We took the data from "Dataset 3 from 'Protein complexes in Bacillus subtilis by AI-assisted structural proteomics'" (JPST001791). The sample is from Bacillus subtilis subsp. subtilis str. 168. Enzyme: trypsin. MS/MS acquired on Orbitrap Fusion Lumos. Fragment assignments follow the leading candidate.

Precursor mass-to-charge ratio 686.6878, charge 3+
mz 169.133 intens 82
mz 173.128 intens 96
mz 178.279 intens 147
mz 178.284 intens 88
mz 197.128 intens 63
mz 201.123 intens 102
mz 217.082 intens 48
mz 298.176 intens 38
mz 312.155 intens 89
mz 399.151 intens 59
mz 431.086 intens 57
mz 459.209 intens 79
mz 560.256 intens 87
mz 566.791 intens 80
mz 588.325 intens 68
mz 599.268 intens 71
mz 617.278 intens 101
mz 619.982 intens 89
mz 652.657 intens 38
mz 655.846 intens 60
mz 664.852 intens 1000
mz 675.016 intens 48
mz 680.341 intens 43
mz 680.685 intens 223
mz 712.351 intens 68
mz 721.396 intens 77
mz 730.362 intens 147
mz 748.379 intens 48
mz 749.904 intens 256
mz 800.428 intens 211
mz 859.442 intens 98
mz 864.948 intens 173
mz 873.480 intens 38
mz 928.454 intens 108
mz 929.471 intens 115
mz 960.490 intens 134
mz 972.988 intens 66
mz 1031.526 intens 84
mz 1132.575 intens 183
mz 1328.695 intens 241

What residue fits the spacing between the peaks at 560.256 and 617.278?
With a residue mass of 57.021, glycine (G) matches the gap of 57.022.

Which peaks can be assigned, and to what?
588.325  y4
859.442  y7
960.490  y8
1031.526  y9
1132.575  y10
566.791  y10^2
1328.695  y12
664.852  y12^2
721.396  y13^2
749.904  y14^2
800.428  y15^2
864.948  y16^2
929.471  y17^2
619.982  y17^3
972.988  y18^2
201.123  b2
459.209  b4
560.256  b5
617.278  b6
730.362  b7
655.846  y12-H2O^2
312.155  b3-H2O
599.268  b6-H2O
712.351  b7-H2O
173.128  a2
680.685  parent-H2O^3
169.133  internal-PV-CO
197.128  internal-PV
217.082  internal-SE
298.176  internal-PVT

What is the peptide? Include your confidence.
LSEETGIPVTATGDVHYIR 99%